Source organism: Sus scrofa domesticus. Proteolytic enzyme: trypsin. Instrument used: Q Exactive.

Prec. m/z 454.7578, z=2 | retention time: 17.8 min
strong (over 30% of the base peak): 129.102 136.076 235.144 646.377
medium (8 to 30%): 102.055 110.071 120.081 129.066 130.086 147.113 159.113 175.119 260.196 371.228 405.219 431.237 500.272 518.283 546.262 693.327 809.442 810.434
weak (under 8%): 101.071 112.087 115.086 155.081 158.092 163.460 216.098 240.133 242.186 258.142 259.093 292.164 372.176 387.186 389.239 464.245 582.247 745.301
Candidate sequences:
#1 VYKEELK | 0.99
Elemental formula: C42H69N9O13
Calculated monoisotopic mass: 907.5015 Da
Mass error: -0.5 ppm
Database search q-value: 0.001
Measured neutral mass: 907.501 Da
Order taken from the database: none
Assigned peaks: 147.113 (y1); 260.196 (y2); 389.239 (y3); 518.283 (y4); 646.377 (y5); 809.442 (y6); 405.219 (y6^2); 129.102 (y1-18); 130.086 (y1-17); 242.186 (y2-18); 371.228 (y3-18); 500.272 (y4-18); 235.144 (a2); 240.133 (KE-18 internal); 258.142 (KE internal); 259.093 (EE internal); 292.164 (YK internal); 372.176 (EEL internal); 387.186 (KEE internal); 102.055 (imm. E); 136.076 (imm. Y)